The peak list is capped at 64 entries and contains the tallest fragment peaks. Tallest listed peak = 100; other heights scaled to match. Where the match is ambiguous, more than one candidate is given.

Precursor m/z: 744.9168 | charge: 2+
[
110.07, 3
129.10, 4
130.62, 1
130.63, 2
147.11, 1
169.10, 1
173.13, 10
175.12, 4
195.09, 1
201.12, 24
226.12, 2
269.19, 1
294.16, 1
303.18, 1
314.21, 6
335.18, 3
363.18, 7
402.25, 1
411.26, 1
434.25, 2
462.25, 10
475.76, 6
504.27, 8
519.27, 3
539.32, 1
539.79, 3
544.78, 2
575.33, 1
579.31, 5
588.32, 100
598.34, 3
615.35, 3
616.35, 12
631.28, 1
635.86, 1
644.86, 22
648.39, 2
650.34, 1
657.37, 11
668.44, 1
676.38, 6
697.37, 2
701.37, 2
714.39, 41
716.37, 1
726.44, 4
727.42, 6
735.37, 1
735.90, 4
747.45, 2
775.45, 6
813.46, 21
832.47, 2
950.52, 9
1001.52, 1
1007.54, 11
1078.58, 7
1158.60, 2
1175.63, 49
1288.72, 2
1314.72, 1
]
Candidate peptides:
- SLLPAGHVGPGTVQR | secure, 99%
Formula: C65H109N21O19
Intensity explained: 86%
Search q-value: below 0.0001
Species: Akkermansia muciniphila
Residues whose order the peaks leave open: S1-L2, P10-T12
Fragment annotation: 588.32 y12(2+); 1175.63 y12; 714.39 y7; 201.12 b2; 644.86 y13(2+); 813.46 y8; 1007.54 y10; 657.37 y6; 462.25 internal-PAGHV; 173.13 a2; 950.52 y9; 504.27 y10(2+); 363.18 internal-PAGH; 1078.58 y11; 475.76 y9(2+); 775.45 b8; 676.38 b7; 314.21 b3; 579.31 y12-H2O(2+); 175.12 y1; 539.79 y11(2+); 519.27 internal-PAGHVG; 110.07 Imm-H; 832.47 b9; 226.12 internal-PAG; 747.45 a8; 1158.60 y12-NH3; 1288.72 y13; 697.37 y7-NH3; 169.10 internal-PA; 195.09 internal-GH; 303.18 y2; 539.32 b6; 635.86 y13-H2O(2+); 402.25 y3; 411.26 b4; 1314.72 b14; 294.16 internal-GHV

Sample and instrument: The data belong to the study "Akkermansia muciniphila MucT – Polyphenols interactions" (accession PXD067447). Sample source (organism): Akkermansia muciniphila ATCC BAA-835. Sample conditions: strain: MucT (ATCC BAA-835); material: cells; medium: basal medium; treatment: vehicle control; time: 21 h. The digest was prepared with trypsin. Spectra were recorded on Orbitrap Exploris 480 using HCD fragmentation.